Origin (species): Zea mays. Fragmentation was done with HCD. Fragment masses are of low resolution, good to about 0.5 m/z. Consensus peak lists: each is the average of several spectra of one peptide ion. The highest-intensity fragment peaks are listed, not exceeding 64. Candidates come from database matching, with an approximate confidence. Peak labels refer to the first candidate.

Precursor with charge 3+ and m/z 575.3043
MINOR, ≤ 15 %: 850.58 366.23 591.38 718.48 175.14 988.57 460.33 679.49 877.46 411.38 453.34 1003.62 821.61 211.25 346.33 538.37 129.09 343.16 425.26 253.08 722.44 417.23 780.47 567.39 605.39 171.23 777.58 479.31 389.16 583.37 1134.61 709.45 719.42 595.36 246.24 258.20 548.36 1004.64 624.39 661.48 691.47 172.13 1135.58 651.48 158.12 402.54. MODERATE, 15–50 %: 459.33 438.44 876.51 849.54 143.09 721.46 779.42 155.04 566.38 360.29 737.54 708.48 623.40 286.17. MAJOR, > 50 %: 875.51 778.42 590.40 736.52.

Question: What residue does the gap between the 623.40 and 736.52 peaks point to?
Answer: Between the peaks lies a gap of 113.12, matching leucine or isoleucine (L/I), for which the residue mass is 113.08.

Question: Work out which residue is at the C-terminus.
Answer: Residue: arginine (R).

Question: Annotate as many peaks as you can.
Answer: [(175.14, "y(1)"), (246.24, "y(2)"), (360.29, "y(3)"), (459.33, "y(4)"), (590.40, "y(5)"), (721.46, "y(6)"), (778.42, "y(7)"), (875.51, "y(8)"), (438.44, "y(8)++"), (988.57, "y(9)"), (777.58, "y(14)++"), (171.23, "b(2)"), (258.20, "b(3)"), (623.40, "b(6)"), (736.52, "b(7)"), (849.54, "b(8)"), (425.26, "b(8)++"), (1003.62, "b(10)"), (1134.61, "b(11)"), (158.12, "y(1)-NH3"), (605.39, "b(6)-H2O"), (718.48, "b(7)-H2O"), (143.09, "a(2)"), (595.36, "a(6)"), (708.48, "a(7)"), (460.33, "y(4) 13C"), (591.38, "y(5) 13C"), (719.42, "b(7)-H2O 13C"), (722.44, "y(6) 13C"), (737.54, "b(7) 13C"), (779.42, "y(7) 13C"), (850.58, "b(8) 13C"), (876.51, "y(8) 13C"), (1004.64, "b(10) 13C")]

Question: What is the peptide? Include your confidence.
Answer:
  GLSIDHLIPGMMVNAR (0.99)